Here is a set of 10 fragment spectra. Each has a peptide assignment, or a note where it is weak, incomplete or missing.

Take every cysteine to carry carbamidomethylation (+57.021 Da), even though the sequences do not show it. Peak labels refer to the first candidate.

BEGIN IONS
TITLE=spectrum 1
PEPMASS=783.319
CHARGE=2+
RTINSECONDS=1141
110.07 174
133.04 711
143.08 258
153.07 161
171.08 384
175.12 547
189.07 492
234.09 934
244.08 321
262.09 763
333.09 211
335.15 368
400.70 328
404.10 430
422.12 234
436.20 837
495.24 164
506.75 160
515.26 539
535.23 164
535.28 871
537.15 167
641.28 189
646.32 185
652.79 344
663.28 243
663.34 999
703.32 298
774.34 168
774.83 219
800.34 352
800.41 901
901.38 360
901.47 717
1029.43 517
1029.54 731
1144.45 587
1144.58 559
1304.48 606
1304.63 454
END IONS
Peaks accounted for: {"y1 +R": 175.12, "y2 +C": 335.15, "y3 +T": 436.20, "y4 +V": 535.28, "y5 +Q": 663.34, "y6++ +H": 400.70, "y9++ +GAT": 515.26, "y11++ +CN(deam)": 652.79, "y12++ +T": 703.32, "b2 +CT": 262.09, "b3 +C": 422.12, "b4 +N(deam)": 537.15, "y5-NH3": 646.32, "y9-NH3++": 506.75, "b2-H2O": 244.08, "b3-H2O": 404.10, "a1": 133.04, "a2": 234.09, "int(CN(deam)G)": 333.09, "immonium H": 110.07}
Interpretation: CTCN(deam)GATHQVTCR [very high]
Formula: C58H96N22O23S3 | Monoisotopic mass: 1564.6181 Da

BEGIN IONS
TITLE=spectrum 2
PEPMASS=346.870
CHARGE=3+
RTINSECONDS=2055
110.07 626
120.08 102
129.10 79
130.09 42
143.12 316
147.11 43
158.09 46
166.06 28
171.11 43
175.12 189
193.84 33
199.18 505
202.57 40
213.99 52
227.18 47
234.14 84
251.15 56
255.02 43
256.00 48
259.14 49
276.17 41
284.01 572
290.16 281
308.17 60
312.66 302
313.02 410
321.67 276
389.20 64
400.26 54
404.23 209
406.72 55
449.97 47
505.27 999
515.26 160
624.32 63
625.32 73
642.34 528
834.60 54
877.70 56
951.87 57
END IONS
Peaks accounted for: {"y1 +R": 175.12, "y2 +T": 276.17, "y3 +Q": 404.23, "y4 +T": 505.27, "y5 +H": 642.34, "y5++": 321.67, "y7++ +GI": 406.72, "b2 +LL": 227.18, "y1-NH3": 158.09, "y2-NH3": 259.14, "y5-H2O": 624.32, "y5-H2O++": 312.66, "a2": 199.18, "int(LG-CO)": 143.12, "int(LG)": 171.11, "int(IH)": 251.15, "int(GIH)": 308.17, "immonium H": 110.07}
Interpretation: LLGIHTQTR [high]
Formula: C45H79N15O13 | Monoisotopic mass: 1037.5982 Da

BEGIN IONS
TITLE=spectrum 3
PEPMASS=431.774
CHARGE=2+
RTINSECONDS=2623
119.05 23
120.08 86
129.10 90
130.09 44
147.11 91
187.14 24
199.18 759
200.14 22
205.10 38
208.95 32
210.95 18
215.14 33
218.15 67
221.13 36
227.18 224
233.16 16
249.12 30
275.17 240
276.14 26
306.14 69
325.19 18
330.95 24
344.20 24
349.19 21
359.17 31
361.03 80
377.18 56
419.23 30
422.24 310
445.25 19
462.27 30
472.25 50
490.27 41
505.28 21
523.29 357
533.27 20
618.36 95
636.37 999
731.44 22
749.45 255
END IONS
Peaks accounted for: {"y1 +K": 147.11, "y2 +A": 218.15, "y3 +G": 275.17, "y4 +F": 422.24, "y5 +T": 523.29, "y6 +L": 636.37, "y7 +L": 749.45, "b2 +LL": 227.18, "y1-H2O": 129.10, "y1-NH3": 130.09, "y2-H2O": 200.14, "y5-H2O": 505.28, "y6-H2O": 618.36, "y7-H2O": 731.44, "a2": 199.18, "int(LT-CO)": 187.14, "int(FG)": 205.10, "int(LT)": 215.14, "int(TF-CO)": 221.13, "int(TF)": 249.12, "int(FGA)": 276.14, "int(TFG)": 306.14, "int(TFGA)": 377.18, "int(LTFG)": 419.23, "immonium F": 120.08}
Interpretation: LLLTFGAK [very high]
Formula: C42H71N9O10 | Monoisotopic mass: 861.5324 Da

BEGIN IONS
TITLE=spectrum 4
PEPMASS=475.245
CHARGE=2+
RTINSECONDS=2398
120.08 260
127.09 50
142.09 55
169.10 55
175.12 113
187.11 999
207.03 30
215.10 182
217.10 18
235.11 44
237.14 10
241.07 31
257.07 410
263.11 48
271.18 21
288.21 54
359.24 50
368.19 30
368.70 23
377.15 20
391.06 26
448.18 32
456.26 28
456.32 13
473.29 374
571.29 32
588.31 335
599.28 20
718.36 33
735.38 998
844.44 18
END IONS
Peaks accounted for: {"y1 +R": 175.12, "y2 +I": 288.21, "y3 +A": 359.24, "y4 +N": 473.29, "y5 +D": 588.31, "y6 +F": 735.38, "b2 +DV": 215.10, "y2-NH3": 271.18, "y4-NH3": 456.26, "y5-NH3": 571.29, "y6-NH3": 718.36, "a2": 187.11, "int(FD-CO)": 235.11, "int(FD)": 263.11, "int(FDN)": 377.15, "int(FDNA)": 448.18, "immonium F": 120.08}
Interpretation: DVFDNAIR [very high]
Formula: C41H64N12O14 | Monoisotopic mass: 948.4665 Da

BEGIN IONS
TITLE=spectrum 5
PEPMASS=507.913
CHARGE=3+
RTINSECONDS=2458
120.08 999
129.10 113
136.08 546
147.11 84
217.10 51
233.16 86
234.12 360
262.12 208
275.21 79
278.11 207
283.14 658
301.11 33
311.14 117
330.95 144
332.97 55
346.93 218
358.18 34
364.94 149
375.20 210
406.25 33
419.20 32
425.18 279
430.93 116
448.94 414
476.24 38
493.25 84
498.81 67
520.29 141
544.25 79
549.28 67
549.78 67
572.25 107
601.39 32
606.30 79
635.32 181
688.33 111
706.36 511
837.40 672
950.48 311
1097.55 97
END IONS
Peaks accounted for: {"y1 +K": 147.11, "y2 +K": 275.21, "y3 +M": 406.25, "y4 +N": 520.29, "y5 +D": 635.32, "y6 +A": 706.36, "y7 +M": 837.40, "y7++": 419.20, "y8 +L": 950.48, "y9 +F": 1097.55, "y9++": 549.28, "y10++ +N": 606.30, "b2 +FY": 311.14, "b3 +N": 425.18, "b4 +F": 572.25, "y1-H2O": 129.10, "a2": 283.14, "a4": 544.25, "int(NF-CO)": 234.12, "int(NF)": 262.12, "int(YN)": 278.11, "int(ADN)": 301.11, "int(NFL)": 375.20, "immonium F": 120.08, "immonium Y": 136.08, "y9++ isotope": 549.78}
Interpretation: FYNFLMADNMKK [very high]
Formula: C70H104N16O18S2 | Monoisotopic mass: 1520.7156 Da

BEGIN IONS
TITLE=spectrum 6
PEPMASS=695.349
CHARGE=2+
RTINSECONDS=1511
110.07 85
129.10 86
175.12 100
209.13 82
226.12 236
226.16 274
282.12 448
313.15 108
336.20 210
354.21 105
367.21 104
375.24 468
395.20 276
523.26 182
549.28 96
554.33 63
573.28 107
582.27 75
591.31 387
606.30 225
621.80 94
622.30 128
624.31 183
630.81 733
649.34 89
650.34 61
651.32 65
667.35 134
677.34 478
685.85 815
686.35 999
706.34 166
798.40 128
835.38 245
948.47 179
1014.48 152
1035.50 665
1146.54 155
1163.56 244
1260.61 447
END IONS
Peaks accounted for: {"y1 +R": 175.12, "y3 +LS": 375.24, "y5 +TD": 591.31, "y6 +D": 706.34, "y7 +E": 835.38, "y8 +L": 948.47, "y9 +S": 1035.50, "y10 +Q": 1163.56, "y11 +P": 1260.61, "y11++": 630.81, "b2 +KP": 226.16, "b3 +Q": 354.21, "b5 +SL": 554.33, "b7 +ED": 798.40, "b9 +TD": 1014.48, "y10-NH3": 1146.54, "y10-H2O++": 573.28, "y11-H2O++": 621.80, "y11-NH3++": 622.30, "b2-NH3": 209.13, "b3-H2O": 336.20, "precursor-H2O++": 685.85, "precursor-NH3++": 686.35, "int(PQ)": 226.12, "int(PQS)": 313.15}
Interpretation: KPQSLEDTDLSR at M+1 [high]
Formula: C57H97N17O23 | Monoisotopic mass: 1387.6943 Da

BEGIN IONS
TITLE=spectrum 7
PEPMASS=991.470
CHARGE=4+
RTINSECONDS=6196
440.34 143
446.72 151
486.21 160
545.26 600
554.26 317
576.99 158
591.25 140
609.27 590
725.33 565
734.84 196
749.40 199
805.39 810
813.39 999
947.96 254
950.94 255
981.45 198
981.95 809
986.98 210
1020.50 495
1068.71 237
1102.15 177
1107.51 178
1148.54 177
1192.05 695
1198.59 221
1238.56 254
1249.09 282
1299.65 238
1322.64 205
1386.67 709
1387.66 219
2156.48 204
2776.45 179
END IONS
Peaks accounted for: {"y7": 813.39, "y11": 1198.59, "y12 +T": 1299.65, "y13 +S": 1386.67, "y22++": 1148.54, "y23++ +S": 1192.05, "b5": 609.27, "b7 +PV": 805.39, "b8++ +S": 446.72, "b9 +Q": 1020.50, "b10 +S": 1107.51, "b10++": 554.26, "b11 +M": 1238.56, "y7-CH4SO": 749.40, "y19-H2O++": 981.95, "b10-H2O++": 545.26, "b13-H2O++": 725.33, "precursor-H2O++++": 986.98}
Interpretation: HQQQSPVSQSMQTLSDSLSGSSLYSTSANLPVM(ox)GHEK [high]
Formula: C164H264N48O62S2 | Monoisotopic mass: 3961.8422 Da

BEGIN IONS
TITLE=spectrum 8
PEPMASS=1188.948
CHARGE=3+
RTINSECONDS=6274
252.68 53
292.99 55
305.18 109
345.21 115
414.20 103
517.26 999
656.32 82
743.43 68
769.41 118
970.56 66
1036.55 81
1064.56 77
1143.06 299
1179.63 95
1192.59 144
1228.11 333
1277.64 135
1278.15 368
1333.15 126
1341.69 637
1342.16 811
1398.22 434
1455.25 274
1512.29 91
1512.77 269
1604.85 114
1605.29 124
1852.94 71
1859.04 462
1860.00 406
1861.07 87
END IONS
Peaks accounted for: {"y3 +PTK": 345.21, "y19++": 1143.06, "y20++ +V": 1192.59, "y21++ +A": 1228.11, "y22++ +V": 1277.64, "y23++ +Q": 1341.69, "y24++ +I": 1398.22, "y26++ +DL": 1512.29, "b6": 656.32, "b7 +L": 769.41, "y23-NH3++": 1333.15, "int(IGQD)": 414.20, "y22++ isotope": 1278.15}
Interpretation: LEIGQDLIQVAVAQYADTVRPEFYFNTHPTK at M+1 [low] / LEIGQDLIQ(deam)VAVAQYADTVRPEFYFNTHPTK [very low]

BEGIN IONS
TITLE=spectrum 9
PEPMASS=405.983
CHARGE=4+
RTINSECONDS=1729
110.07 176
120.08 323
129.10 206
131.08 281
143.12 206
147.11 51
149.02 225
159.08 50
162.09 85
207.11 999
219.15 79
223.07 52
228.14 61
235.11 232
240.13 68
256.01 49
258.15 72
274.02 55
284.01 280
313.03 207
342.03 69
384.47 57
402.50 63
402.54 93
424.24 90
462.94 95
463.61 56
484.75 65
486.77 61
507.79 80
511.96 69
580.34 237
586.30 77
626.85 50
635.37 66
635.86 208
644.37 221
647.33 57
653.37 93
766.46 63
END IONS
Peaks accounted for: {"y1 +K": 147.11, "y5": 653.37, "y6 +L": 766.46, "y9++ +KQH": 580.34, "y10++ +Q": 644.37, "y11+++ +V": 462.94, "y12+++ +F": 511.96, "b2 +SF": 235.11, "y1-H2O": 129.10, "y2-NH3": 258.15, "y8-NH3++": 507.79, "y10-NH3++": 635.86, "a2": 207.11, "int(VQ)": 228.14, "immonium H": 110.07, "immonium F": 120.08}
Interpretation: SFVQKQHLLQHQK [very high]
Formula: C73H117N23O19 | Monoisotopic mass: 1619.8896 Da

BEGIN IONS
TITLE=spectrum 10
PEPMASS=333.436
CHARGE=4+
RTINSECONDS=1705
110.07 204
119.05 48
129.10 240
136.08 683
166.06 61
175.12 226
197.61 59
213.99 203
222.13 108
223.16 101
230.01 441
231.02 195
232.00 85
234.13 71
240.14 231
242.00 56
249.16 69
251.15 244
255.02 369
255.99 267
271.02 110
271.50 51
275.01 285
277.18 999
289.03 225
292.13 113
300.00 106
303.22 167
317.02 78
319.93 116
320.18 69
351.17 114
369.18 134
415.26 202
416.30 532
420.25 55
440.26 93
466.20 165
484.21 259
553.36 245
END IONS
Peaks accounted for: {"y1 +R": 175.12, "y2 +K": 303.22, "y3 +L": 416.30, "y4 +H": 553.36, "y4++": 277.18, "y6++ +YL": 415.26, "b2-H2O": 240.14, "b3-H2O": 369.18, "b4-H2O": 484.21, "int(LH-CO)": 223.16, "int(LH)": 251.15, "immonium H": 110.07, "immonium Y": 136.08}
Interpretation: EKEDYLHLKR [very high]
Formula: C59H95N17O18 | Monoisotopic mass: 1329.7041 Da

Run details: Sample from Homo sapiens. Protease: trypsin. Fragment ions were generated by HCD.